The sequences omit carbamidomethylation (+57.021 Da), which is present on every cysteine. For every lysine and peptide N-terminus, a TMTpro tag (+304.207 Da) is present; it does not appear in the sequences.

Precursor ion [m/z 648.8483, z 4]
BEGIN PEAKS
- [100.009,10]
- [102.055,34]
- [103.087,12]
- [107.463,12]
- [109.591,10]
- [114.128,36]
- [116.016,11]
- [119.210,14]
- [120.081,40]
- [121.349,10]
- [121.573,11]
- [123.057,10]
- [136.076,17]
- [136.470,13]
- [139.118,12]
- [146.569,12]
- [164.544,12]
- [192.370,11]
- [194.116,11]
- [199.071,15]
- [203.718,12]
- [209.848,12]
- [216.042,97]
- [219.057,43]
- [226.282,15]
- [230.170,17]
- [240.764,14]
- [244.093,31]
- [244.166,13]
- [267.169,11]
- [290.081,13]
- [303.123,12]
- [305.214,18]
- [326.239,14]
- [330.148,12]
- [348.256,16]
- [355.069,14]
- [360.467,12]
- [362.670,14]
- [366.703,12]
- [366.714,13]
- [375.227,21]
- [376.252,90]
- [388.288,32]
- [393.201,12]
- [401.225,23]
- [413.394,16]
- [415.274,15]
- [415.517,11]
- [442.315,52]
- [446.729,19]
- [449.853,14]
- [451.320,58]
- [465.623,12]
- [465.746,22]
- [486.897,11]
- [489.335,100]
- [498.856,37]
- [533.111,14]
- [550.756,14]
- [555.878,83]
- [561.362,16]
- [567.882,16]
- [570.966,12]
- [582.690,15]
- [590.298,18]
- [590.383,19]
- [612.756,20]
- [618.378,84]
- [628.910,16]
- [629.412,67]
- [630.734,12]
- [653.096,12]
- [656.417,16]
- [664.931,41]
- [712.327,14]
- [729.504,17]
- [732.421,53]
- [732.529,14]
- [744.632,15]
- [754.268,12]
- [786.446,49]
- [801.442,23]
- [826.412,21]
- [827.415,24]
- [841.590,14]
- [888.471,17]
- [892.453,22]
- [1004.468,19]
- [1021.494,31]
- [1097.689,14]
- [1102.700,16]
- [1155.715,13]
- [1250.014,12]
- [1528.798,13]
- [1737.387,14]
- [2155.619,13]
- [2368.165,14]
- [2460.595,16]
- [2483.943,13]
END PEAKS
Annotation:
451.320: y1 +K
442.315: y2^2 +K
498.856: y3^2 +L
555.878: y4^2 +N
629.412: y5^2 +F
664.931: y6^2 +A
786.446: y7^2 +Y[Phospho]
376.252: b1 +A
489.335: b2 +I
618.378: b3 +E
732.421: b4 +N
892.453: b5 +C
1021.494: b6 +E
656.417: y6-17^2
1004.468: b6-17
348.256: a1
590.383: a3
244.093: int(EN)
290.081: int(CE)
533.111: int(CEY[Phospho])
102.055: imm(E)
120.081: imm(F)
136.076: imm(Y)
216.042: imm(Y(ph))
305.214: cleaved tag
Peptide: AIENCEY[Phospho]AFNLKK (99%)
PTMs: phosphorylation on Y7 | Chemical formula: C95[13C]21H186N21[15N]6O34PS | From protein: Mothers against decapentaplegic homolog 2 (SMAD2, Q15796) | Protein positions: 145-157 | Organism: Homo sapiens | Neutral mass: 2591.364 Da | Residues whose order the peaks leave open: none

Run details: The material is from Homo sapiens. Conditions of this sample: material: cultured cancer cells; medium: RPMI-1640 with 10% FBS; extract: phosphotyrosine peptide immunoprecipitation then Fe-NTA enrichment. Proteins were proteolysed with trypsin. Which instrument and fragmentation? Orbitrap Exploris 480 and HCD.